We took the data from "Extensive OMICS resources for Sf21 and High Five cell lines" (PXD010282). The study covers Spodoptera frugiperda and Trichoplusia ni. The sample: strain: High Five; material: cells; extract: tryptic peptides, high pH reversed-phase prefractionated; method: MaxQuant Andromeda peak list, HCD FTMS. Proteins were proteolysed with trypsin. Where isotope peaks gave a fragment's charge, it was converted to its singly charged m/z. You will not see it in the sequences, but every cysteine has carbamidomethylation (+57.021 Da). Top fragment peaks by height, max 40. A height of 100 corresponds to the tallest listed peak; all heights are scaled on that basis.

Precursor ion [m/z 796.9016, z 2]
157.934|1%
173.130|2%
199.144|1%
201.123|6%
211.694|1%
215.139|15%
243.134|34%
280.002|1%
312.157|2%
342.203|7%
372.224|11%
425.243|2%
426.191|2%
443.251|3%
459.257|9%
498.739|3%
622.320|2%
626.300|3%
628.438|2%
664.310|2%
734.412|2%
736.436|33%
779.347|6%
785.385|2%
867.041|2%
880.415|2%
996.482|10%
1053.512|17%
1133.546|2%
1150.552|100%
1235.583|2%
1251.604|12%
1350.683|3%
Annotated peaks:
372.22	y3+ +PQK
459.26	y4+ +S
622.32	y5+ +Y
785.39	y6+ +Y
996.48	y8+ +PN
498.74	y8++
1053.51	y9+ +G
1150.55	y10+ +P
1251.60	y11+ +T
626.30	y11++
1350.68	y12+ +V
243.13	b2+ +LE
342.20	b3+ +V
443.25	b4+ +T
425.24	b4-H2O+
215.14	a2+
173.13	VT-CO internal
201.12	VT internal
Interpretation: LEVTPGPNYYSPQK 0.99
Modified residues: none; Mass error: +0.3 ppm; Bonds covered: 9 of 13; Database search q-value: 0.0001; Organism: Trichoplusia ni; Precursor neutral mass: 1591.789 Da